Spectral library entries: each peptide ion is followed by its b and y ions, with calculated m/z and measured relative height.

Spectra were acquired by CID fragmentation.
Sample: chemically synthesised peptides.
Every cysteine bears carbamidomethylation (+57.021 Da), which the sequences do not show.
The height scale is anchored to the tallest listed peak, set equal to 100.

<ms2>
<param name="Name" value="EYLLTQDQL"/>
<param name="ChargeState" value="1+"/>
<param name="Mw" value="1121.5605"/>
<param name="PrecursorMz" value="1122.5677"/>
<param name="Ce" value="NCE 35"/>
<mz>375.187 406.197 503.246 519.281 604.294 620.329 717.378 748.388 830.462 863.415 991.473 993.525</mz>
<height>8 12 32 15 100 17 58 39 53 58 95 2</height>
<annotation>"y3" "b3" "y4" "b4" "y5" "b5" "y6" "b6" "y7" "b7" "b8" "y8"</annotation>
</ms2>

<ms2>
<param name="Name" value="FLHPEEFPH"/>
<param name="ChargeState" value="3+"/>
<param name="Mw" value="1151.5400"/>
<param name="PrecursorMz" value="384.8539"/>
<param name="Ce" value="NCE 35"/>
<mz>156.077 199.613 200.603 253.130 261.160 312.661 377.182 378.172 398.219 400.198 446.701 450.716 495.271 499.243 503.243 529.241 624.314 658.283 753.357 755.336 900.425</mz>
<height>9 3 2 9 4 7 4 100 34 4 59 3 4 2 59 9 1 2 2 26 2</height>
<annotation>"y1" "b3^2" "y3^2" "y2" "b2" "b5^2" "b6^2" "y6^2" "b3" "y3" "y7^2" "b7^2" "b4" "b8^2" "y8^2" "y4" "b5" "y5" "b6" "y6" "b7"</annotation>
</ms2>

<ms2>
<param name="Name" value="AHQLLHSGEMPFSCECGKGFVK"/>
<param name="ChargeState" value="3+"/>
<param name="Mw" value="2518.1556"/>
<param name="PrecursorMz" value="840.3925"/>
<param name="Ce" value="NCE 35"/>
<mz>337.162 350.698 393.250 394.214 398.213 422.725 450.271 462.734 487.246 542.749 552.766 563.330 578.366 586.265 601.293 635.388 659.800 674.827 700.389 708.326 718.343 773.846 787.421 795.418 798.358 862.880 866.878 910.394 924.461 942.895 971.406 973.485 978.924 1035.466 1063.964 1084.491 1092.008 1104.526 1137.498 1156.037 1171.523 1187.032 1224.567 1318.592 1348.647 1415.645 1435.679 1546.685 1732.749 1819.781</mz>
<height>11 1 2 2 1 2 18 3 13 6 15 22 3 8 8 11 5 8 18 70 8 38 17 20 15 11 21 45 10 6 8 19 100 61 4 12 58 43 21 63 20 18 2 7 5 19 1 3 1 2</height>
<annotation>"b3" "b6^2" "y3" "b7^2" "y7^2" "b8^2" "y4" "y8^2" "b9^2" "y9^2" "b10^2" "b5" "y5" "y10^2" "b11^2" "y6" "y11^2" "b12^2" "b6" "y12^2" "b13^2" "y13^2" "b7" "y7" "b14^2" "b15^2" "y15^2" "y16^2" "y8" "b16^2" "b17^2" "b9" "y17^2" "y18^2" "b19^2" "y9" "y19^2" "b10" "b20^2" "y20^2" "y10" "b21^2" "y21^2" "y11" "b12" "y12" "b13" "y13" "y15" "y16"</annotation>
</ms2>

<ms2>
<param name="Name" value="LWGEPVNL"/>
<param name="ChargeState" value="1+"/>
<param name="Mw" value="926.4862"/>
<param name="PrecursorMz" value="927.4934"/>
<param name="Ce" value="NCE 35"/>
<mz>300.171 442.266 486.235 571.309 583.287 628.330 682.356 796.399 814.409</mz>
<height>2 100 6 4 3 13 27 29 8</height>
<annotation>"b2" "y4" "b4" "y5" "b5" "y6" "b6" "b7" "y7"</annotation>
</ms2>

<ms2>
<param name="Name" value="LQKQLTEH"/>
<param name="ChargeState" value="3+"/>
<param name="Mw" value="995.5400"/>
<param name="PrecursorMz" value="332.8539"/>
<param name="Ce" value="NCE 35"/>
<mz>156.077 242.150 249.655 250.129 285.119 306.197 314.158 370.245 378.206 386.167 442.235 498.303 499.251 627.310</mz>
<height>15 26 4 7 4 11 2 9 100 37 61 4 15 4</height>
<annotation>"y1" "b2" "b4^2" "y4^2" "y2" "b5^2" "y5^2" "b3" "y6^2" "y3" "y7^2" "b4" "y4" "y5"</annotation>
</ms2>

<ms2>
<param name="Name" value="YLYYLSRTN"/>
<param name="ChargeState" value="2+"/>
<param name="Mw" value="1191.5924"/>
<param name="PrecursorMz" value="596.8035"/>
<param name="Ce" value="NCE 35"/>
<mz>234.108 277.155 377.198 390.210 440.218 458.730 477.242 480.253 515.272 530.777 590.326 603.281 716.365 753.389 803.397 916.452 959.499 1029.536 1060.546</mz>
<height>14 41 1 19 40 25 70 5 3 9 45 3 31 56 11 100 27 2 18</height>
<annotation>"y2" "b2" "y6^2" "y3" "b3" "y7^2" "y4" "b7^2" "y8^2" "b8^2" "y5" "b4" "b5" "y6" "b6" "y7" "b7" "y8" "b8"</annotation>
</ms2>

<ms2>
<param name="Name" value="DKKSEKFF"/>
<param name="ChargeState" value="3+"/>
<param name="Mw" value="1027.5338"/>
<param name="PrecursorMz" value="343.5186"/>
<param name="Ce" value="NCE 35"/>
<mz>166.086 221.128 244.129 285.650 294.653 313.155 329.166 358.701 372.224 393.213 432.235 441.250 457.261 459.256 570.292 657.324</mz>
<height>16 2 4 3 3 4 6 11 2 8 30 100 14 2 1 2</height>
<annotation>"y1" "y3^2" "b2" "y4^2" "b5^2" "y2" "y5^2" "b6^2" "b3" "y6^2" "b7^2" "y3" "y7^2" "b4" "y4" "y5"</annotation>
</ms2>

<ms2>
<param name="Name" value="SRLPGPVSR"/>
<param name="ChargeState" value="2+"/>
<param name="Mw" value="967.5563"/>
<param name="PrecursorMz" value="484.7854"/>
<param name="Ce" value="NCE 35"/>
<mz>175.119 227.642 229.640 244.140 258.150 262.151 304.679 306.677 354.214 357.224 361.219 363.219 397.730 441.269 454.277 458.272 511.299 515.294 608.352 612.346 707.420 725.430 794.452</mz>
<height>13 7 2 32 2 4 11 11 3 16 1 5 3 6 5 8 15 9 2 100 35 54 21</height>
<annotation>"y1" "b4^2" "y4^2" "b2" "y5^2" "y2" "b6^2" "y6^2" "b7^2" "b3" "y3" "y7^2" "b8^2" "y8^2" "b4" "y4" "b5" "y5" "b6" "y6" "b7" "y7" "b8"</annotation>
</ms2>

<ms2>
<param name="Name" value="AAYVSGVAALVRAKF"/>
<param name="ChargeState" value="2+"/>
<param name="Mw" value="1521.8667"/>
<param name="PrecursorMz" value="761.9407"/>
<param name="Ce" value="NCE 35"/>
<mz>294.181 306.145 365.218 405.213 487.811 492.245 516.322 521.319 549.267 559.838 579.835 609.372 615.354 620.388 648.335 679.401 690.904 719.372 726.422 733.472 790.409 804.509 875.546 903.493 974.615 1002.562 1031.636 1118.668 1158.663 1217.736 1229.700 1357.795</mz>
<height>6 17 5 9 3 6 5 40 17 16 5 17 14 48 31 26 40 20 10 49 16 59 100 20 19 13 44 71 24 7 25 1</height>
<annotation>"y2" "b3" "y3" "b4" "y9^2" "b5" "y10^2" "y4" "b6" "y11^2" "b12^2" "y12^2" "b13^2" "y5" "b7" "b14^2" "y13^2" "b8" "y14^2" "y6" "b9" "y7" "y8" "b10" "y9" "b11" "y10" "y11" "b12" "y12" "b13" "b14"</annotation>
</ms2>

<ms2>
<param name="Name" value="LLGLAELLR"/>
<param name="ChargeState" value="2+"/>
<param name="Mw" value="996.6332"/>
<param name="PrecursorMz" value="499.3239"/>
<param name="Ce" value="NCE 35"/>
<mz>175.119 227.175 284.197 288.203 386.240 397.281 401.287 442.782 468.318 530.330 597.361 601.367 710.445 714.451 771.472 823.529 884.556</mz>
<height>2 24 10 5 2 15 5 5 8 16 4 47 5 5 100 5 3</height>
<annotation>"y1" "b2" "b3" "y2" "y7^2" "b4" "y3" "y8^2" "b5" "y4" "b6" "y5" "b7" "y6" "y7" "b8" "y8"</annotation>
</ms2>

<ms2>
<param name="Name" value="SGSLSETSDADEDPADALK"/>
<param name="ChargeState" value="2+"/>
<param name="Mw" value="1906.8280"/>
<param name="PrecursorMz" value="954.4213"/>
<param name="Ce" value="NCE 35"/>
<mz>331.234 345.177 432.209 446.261 517.298 561.251 580.259 614.351 662.299 674.299 729.378 749.331 782.336 838.878 858.420 864.358 882.395 910.905 935.395 973.447 1044.484 1050.422 1159.511 1179.465 1246.543 1294.492 1347.591 1391.544 1462.582 1476.634 1563.666 1577.609 1648.646 1761.730</mz>
<height>10 2 5 8 4 10 1 100 11 3 47 6 9 15 36 27 11 10 32 65 53 27 53 24 91 66 82 2 6 22 26 10 10 12</height>
<annotation>"y3" "b4" "b5" "y4" "y5" "b6" "y11^2" "y6" "b7" "y13^2" "y7" "b8" "y15^2" "y16^2" "y8" "b9" "y17^2" "y18^2" "b10" "y9" "y10" "b11" "y11" "b12" "y12" "b13" "y13" "b14" "b15" "y14" "y15" "b16" "b17" "b18"</annotation>
</ms2>